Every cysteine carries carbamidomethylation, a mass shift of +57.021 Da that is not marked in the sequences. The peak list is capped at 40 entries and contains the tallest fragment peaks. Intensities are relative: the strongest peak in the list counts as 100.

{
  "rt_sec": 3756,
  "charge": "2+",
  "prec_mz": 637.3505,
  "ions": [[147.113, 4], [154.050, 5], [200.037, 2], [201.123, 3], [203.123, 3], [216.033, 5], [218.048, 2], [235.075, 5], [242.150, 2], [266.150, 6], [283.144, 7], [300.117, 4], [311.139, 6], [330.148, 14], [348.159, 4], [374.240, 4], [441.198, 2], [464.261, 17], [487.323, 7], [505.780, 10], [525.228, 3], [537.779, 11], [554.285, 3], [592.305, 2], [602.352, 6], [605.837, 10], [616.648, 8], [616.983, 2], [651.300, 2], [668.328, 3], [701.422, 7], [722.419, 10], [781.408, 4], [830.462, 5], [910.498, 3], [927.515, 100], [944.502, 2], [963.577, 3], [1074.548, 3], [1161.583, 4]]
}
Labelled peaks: 147.113 is y_1 +K, 722.419 is y_6, 963.577 is y_8 +LQ, 311.139 is b_2 +YF, 283.144 is a_2
Peptide call: YFLQPEVLHK
Certainty: low, 60%
Next best: ISMPEIDLNLK picked at isotope +1 - very low, 15%; something else - very low, 25%
Precursor neutral mass: 1272.686 Da

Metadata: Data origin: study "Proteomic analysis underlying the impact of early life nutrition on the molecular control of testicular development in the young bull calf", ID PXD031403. Taxonomy: Bos taurus. Conditions of this sample: material: testes parenchyma. Protease for the digest: trypsin. These are HCD spectra acquired on Q Exactive.